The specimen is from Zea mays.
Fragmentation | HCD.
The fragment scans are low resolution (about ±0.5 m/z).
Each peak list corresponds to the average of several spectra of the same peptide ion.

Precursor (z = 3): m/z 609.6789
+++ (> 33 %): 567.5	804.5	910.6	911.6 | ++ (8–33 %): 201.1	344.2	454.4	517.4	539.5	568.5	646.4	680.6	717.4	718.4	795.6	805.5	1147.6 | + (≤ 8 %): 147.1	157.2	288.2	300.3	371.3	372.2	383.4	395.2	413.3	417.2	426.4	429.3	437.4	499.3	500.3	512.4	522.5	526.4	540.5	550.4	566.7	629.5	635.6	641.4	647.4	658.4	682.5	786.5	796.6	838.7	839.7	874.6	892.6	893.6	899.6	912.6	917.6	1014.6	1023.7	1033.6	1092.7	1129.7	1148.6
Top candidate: RILAILDDLSAEELGAK
Confidence: almost certain, 99%
Mods: none
Molecular formula: C80H139N21O27
Calculated monoisotopic mass: 1826.0149 Da
Backbone bonds with an ion: 11 of 16
Residues whose order the peaks leave open: R1-L3, E13-A16
Peaks accounted for: 147.1 = y1 | 201.1 = y2-NH3 | 383.4 = b3 | 426.4 = a4 | 437.4 = b4-NH3 | 454.4 = b4 | 499.3 = y5-H2O | 517.4 = y5 | 539.5 = a5 | 567.5 = b5 | 568.5 = b5 isotope | 646.4 = y6 | 647.4 = y6 isotope | 680.6 = b6 | 717.4 = y7 | 718.4 = y7 isotope | 786.5 = y8-H2O | 795.6 = b7 | 804.5 = y8 | 892.6 = b8-H2O | 893.6 = b8-NH3 | 910.6 = b8 | 911.6 = b8 isotope | 917.6 = y9 | 1023.7 = b9 | 1092.7 = b10-H2O | 1129.7 = y11-H2O | 1147.6 = y11 | 1148.6 = y11 isotope